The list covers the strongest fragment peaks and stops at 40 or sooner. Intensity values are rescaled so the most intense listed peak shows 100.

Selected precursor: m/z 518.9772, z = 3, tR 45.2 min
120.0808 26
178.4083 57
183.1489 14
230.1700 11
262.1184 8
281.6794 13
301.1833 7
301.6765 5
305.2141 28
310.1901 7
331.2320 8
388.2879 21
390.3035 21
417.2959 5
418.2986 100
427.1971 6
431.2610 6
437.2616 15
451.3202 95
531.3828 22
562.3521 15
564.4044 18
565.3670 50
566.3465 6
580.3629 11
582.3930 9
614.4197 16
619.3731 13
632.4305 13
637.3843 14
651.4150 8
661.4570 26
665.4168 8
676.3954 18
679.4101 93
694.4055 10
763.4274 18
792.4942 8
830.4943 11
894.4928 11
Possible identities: not identified

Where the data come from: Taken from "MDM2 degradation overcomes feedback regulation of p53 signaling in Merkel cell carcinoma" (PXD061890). The sample material stems from Homo sapiens. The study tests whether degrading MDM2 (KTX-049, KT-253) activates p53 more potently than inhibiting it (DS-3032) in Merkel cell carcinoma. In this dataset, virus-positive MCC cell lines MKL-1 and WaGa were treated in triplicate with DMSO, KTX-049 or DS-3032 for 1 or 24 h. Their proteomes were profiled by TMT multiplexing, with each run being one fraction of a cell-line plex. Digestion protease: trypsin. Which instrument and fragmentation? Orbitrap Fusion Lumos and HCD.